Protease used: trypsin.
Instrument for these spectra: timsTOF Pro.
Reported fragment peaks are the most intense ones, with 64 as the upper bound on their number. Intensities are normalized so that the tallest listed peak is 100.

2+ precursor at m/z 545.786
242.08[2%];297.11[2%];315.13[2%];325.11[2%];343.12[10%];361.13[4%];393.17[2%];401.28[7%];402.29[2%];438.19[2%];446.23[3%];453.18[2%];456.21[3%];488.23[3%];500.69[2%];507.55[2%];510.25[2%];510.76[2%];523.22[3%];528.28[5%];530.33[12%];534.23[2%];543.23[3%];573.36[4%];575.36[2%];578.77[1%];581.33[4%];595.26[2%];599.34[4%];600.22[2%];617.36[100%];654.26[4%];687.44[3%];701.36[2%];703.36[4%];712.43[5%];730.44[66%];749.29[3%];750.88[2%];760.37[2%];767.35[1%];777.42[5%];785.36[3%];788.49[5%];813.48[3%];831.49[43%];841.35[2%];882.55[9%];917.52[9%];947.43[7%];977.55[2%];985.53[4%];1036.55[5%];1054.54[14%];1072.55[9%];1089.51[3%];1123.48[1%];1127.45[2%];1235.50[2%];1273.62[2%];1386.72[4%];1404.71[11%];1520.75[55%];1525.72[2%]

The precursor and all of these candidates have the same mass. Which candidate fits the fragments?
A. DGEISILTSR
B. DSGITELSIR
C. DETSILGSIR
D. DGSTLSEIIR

D = DGSTLSEIIR. Matched b and y ions stand at 0 for A, 2 for B, 0 for C and 6 for D.

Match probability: 99%
Annotated peaks:
242.08: b3-H2O
343.12: b4-H2O
361.13: b4
401.28: y3
456.21: b5-H2O
530.33: y4
543.23: b6-H2O
599.34: y5-H2O
617.36: y5
712.43: y6-H2O
730.44: y6
785.36: b8-H2O
813.48: y7-H2O
831.49: y7